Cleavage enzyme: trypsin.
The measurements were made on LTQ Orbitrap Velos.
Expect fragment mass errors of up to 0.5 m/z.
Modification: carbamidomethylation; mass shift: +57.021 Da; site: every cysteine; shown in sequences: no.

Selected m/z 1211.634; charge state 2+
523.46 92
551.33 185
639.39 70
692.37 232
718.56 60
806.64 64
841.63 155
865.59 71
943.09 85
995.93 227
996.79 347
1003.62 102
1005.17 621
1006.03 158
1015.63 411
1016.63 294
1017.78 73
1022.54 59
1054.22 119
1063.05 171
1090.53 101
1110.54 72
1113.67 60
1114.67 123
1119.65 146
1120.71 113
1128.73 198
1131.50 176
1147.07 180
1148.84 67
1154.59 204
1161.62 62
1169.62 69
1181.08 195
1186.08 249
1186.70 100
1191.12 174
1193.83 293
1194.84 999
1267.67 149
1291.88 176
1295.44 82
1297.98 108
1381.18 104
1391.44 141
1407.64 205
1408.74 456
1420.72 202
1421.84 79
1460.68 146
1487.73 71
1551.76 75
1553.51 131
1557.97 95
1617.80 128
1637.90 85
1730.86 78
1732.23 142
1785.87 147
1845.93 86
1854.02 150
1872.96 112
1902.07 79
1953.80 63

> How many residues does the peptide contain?
Number of residues: 21.

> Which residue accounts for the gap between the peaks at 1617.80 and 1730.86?
Taking the difference yields 113.06, in agreement with leucine or isoleucine (L/I), residue mass 113.08.

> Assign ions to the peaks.
551.33: b5; 692.37: y6; 865.59: b8; 1005.17: y17++; 1015.63: y9; 1016.63: y9 M+1; 1113.67: b10-H2O; 1119.65: y19++; 1128.73: y10; 1131.50: b10; 1291.88: y11; 1407.64: b12; 1420.72: y12; 1421.84: y12 M+1; 1487.73: b13-NH3; 1557.97: y13; 1617.80: b14; 1730.86: b15; 1854.02: y16-H2O

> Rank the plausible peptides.
#1 IANDHSLNHEYLPILGLAEFR (0.99)

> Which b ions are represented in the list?
b5, b8, b10, b12, b14 and b15.

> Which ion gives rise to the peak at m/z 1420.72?
m/z 1420.72 is assigned as y12, that is, the last 12 residues (EYLPILGLAEFR), charge 1+.

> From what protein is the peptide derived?
Aspartate aminotransferase, cytoplasmic (Got1, P13221), residues 61 to 81.